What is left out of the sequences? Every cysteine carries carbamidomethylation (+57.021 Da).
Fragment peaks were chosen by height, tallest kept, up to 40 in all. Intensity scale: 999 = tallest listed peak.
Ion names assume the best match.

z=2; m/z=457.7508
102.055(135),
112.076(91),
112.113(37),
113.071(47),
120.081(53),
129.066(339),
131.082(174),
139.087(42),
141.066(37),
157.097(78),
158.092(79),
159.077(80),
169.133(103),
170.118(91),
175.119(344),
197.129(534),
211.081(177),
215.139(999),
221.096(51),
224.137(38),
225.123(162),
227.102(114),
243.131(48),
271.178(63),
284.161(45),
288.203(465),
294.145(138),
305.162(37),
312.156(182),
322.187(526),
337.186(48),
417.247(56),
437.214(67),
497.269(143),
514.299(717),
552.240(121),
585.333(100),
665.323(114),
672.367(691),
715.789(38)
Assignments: 102.055 a1, 131.082 internal SA-CO, 141.066 internal SA-H2O, 158.092 y1-NH3, 159.077 internal SA, 175.119 y1, 215.139 a2, 225.123 b2-H2O, 227.102 internal PE, 243.131 b2, 271.178 y2-NH3, 288.203 y2, 312.156 b3-H2O, 417.247 y3, 497.269 y4-NH3, 514.299 y4, 585.333 y5, 672.367 y6
Candidates:
- EISAPELR (prob. 0.99)
PTMs: none
Theoretical neutral mass: 913.4869 Da
Precursor error: +0.2 ppm
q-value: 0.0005
Source protein: Translation initiation factor IF-3 (infC, A0AAE5ZCV1)
Protein positions: 12-19
Protein's organism: Cupriavidus necator
Order taken from the database: E1-I2

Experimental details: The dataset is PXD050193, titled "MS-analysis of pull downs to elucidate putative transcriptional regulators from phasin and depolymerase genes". Sample: Cupriavidus necator H16. The sample: strain: Re2058/pCB113 (derived from H16); material: promoter pull-down eluate from crude protein extract; medium: mineral salts medium with canola oil and urea; treatment: promoter DNA pull-down. For digestion, trypsin was used. The instrument in this experiment was Q Exactive HF. The software merged each recognised isotope cluster into one peak at charge 1.